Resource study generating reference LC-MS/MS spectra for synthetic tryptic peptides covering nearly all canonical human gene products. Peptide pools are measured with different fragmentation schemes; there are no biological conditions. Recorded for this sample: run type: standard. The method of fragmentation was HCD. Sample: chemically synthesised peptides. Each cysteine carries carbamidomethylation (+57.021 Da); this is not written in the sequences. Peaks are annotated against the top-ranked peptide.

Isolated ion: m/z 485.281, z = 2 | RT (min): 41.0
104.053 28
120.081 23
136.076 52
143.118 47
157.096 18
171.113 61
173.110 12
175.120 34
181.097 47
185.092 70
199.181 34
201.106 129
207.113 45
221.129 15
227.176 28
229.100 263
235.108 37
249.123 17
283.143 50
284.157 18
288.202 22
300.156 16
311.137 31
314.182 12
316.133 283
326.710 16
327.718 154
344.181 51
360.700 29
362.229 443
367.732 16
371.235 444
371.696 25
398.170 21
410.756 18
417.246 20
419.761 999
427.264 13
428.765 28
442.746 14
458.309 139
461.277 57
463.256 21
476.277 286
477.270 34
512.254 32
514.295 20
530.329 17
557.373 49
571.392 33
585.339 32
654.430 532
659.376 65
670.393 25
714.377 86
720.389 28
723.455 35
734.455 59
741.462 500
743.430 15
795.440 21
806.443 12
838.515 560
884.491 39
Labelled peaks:
ion	m/z
y1	175.12
y2	288.20
y4	458.31
y5	557.37
y6	654.43
y6^2+	327.72
y7	741.46
y7^2+	371.24
y8	838.52
y8^2+	419.76
b2	229.10
b3	316.13
b5	512.25
b8	795.44
y7-H2O	723.46
y7-H2O^2+	362.23
y8-H2O^2+	410.76
a2	201.11
precursor-H2O^2+	476.28
int(GL-CO)	143.12
int(VG)	157.10
int(GL)	171.11
int(PS)	185.09
int(LL-CO)	199.18
int(LL)	227.18
immonium M	104.05
Shortlist:
  MPSPVGLLR, probability 99%
Formula: C43H76N12O11S; Monoisotopic mass: 968.5477 Da; Intensity explained: 82%; Bond coverage: 7 of 8; Neutral mass: 968.547 Da; Residues whose order the peaks leave open: G6-L7